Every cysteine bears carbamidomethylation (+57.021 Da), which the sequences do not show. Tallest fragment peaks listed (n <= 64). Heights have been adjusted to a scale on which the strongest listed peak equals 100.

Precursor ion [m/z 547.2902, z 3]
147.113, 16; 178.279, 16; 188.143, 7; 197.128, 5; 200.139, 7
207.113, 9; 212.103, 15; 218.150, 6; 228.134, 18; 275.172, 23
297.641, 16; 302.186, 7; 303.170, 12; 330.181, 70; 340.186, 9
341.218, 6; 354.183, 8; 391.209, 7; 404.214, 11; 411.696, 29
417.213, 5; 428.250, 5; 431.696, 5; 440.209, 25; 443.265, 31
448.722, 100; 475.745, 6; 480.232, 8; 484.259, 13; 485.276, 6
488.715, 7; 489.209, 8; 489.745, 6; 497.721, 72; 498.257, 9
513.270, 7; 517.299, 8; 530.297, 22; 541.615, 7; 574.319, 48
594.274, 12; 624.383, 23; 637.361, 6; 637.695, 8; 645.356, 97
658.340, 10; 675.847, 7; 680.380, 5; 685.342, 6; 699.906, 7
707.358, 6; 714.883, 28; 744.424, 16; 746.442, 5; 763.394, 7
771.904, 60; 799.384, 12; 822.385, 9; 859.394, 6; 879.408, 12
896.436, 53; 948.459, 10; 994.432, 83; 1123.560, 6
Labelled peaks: 147.113 [y1]; 218.150 [y2]; 275.172 [y3]; 404.214 [y4]; 517.299 [y5]; 574.319 [y6]; 645.356 [y7]; 744.424 [y8]; 658.340 [y12++]; 714.883 [y13++]; 771.904 [y14++]; 212.103 [b2]; 391.209 [b6++]; 896.436 [b7]; 448.722 [b7++]; 498.257 [b8++]; 1123.560 [b10]; 200.139 [y2-H2O]; 763.394 [b6-H2O]; 879.408 [b7-NH3]; 440.209 [b7-NH3++]; 489.745 [b8-NH3++]; 541.615 [parent-NH3+++]; 228.134 [NI internal]; 341.218 [VAGL internal]
Potential peptides:
1. PNIRWNDVAGLEGAK	99%
Formula: C72H114N22O22
Precursor mass error: +0.6 ppm
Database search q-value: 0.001
Neutral mass: 1638.849 Da
Order taken from the database: R4-N6

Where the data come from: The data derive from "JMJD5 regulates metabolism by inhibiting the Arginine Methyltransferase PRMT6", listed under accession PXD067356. The study covers Homo sapiens and Mus musculus. The enzyme used for digestion was trypsin. Instrument: Orbitrap Fusion Lumos; fragmentation: HCD.